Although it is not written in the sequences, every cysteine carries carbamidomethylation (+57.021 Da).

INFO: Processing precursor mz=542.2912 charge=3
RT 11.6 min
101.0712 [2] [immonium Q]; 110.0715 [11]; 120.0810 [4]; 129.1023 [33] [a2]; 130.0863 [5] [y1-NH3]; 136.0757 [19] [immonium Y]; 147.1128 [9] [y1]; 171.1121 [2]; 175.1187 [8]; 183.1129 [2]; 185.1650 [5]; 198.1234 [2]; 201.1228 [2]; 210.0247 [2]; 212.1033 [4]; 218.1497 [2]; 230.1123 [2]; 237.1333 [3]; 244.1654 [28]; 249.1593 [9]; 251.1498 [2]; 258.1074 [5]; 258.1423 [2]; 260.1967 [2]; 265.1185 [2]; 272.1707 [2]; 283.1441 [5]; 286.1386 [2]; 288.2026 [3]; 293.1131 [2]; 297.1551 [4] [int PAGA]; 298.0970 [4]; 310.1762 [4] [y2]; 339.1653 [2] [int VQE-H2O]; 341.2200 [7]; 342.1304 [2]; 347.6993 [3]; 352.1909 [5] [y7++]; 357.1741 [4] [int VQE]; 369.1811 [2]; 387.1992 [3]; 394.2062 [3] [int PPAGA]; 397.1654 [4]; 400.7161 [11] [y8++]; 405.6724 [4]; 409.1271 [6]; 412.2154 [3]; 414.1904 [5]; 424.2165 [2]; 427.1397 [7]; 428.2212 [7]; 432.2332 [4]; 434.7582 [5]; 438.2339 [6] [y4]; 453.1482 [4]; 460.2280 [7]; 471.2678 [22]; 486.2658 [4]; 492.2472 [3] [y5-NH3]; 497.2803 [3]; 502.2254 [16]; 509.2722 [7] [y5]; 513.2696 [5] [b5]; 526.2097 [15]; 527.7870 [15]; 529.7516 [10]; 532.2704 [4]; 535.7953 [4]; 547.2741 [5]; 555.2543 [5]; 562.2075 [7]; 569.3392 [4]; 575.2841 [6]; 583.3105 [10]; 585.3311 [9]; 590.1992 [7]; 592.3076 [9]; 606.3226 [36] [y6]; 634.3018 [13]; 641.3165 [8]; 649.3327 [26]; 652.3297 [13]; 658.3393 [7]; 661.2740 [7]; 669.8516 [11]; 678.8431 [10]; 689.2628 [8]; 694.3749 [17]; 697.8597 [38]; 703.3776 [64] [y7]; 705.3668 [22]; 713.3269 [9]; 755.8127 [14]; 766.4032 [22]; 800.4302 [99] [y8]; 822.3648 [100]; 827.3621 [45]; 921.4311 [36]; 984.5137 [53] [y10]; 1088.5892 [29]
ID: GVQEVKPSPPPAGAYK (0.99)
Modified residues: none
Precursor error: -6.3 ppm
Intensity explained: 32%
Source protein: Uncharacterized protein (PPAR00522_LOCUS188, A0A6U0TD06)
Location: 95-110

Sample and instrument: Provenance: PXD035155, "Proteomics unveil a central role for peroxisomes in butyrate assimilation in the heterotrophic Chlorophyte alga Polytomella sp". Origin (species): Polytomella sp. SAG 198.80. Protease: trypsin. Instrument = Q Exactive HF.